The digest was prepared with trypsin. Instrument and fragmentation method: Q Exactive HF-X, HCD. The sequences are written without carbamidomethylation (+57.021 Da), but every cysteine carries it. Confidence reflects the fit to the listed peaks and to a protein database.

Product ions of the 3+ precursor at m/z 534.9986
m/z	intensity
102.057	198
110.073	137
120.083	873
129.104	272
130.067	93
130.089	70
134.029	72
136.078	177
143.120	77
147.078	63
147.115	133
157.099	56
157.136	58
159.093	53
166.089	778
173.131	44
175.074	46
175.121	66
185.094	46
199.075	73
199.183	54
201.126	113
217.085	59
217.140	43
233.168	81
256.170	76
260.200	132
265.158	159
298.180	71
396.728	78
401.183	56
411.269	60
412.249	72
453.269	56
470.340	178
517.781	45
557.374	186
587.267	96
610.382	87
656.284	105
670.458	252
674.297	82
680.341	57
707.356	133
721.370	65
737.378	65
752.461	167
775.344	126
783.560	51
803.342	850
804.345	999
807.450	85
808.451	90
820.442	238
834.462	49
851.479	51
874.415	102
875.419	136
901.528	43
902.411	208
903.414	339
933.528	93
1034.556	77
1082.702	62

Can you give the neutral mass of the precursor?
It is 1601.974 Da, since (m/z − 1.00728) × 3 gives that value.

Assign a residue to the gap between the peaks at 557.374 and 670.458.
The difference is 113.084, which corresponds to leucine or isoleucine (L/I), residue mass 113.084.

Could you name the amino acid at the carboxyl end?
Lysine [K].

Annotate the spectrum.
y_1 +K (147.12); y_2 +L (260.20); y_4 +PI (470.34); y_5 +S (557.37); y_6 +I (670.46); y_10 (1082.70); y_11++ +H (610.38); y_14++ +GQV (752.46); b_2 +VG (157.10); b_7 (707.36); b_8 +L (820.44); b_9 +I (933.53); y_1-NH3 (130.09); a_2 (129.10); internal ISP (298.18); immonium E (102.06); immonium H (110.07)

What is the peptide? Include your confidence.
VGQVHGELIISPILK
Est. probability: 99%
Other candidates: n/a
Probably mixed in: RDEWSEVF (2+), giving y_1 (166.09); y_2 (265.16); b_3 (401.18); b_4 (587.27); b_5 (674.30); b_6 (803.34); b_7 (902.41)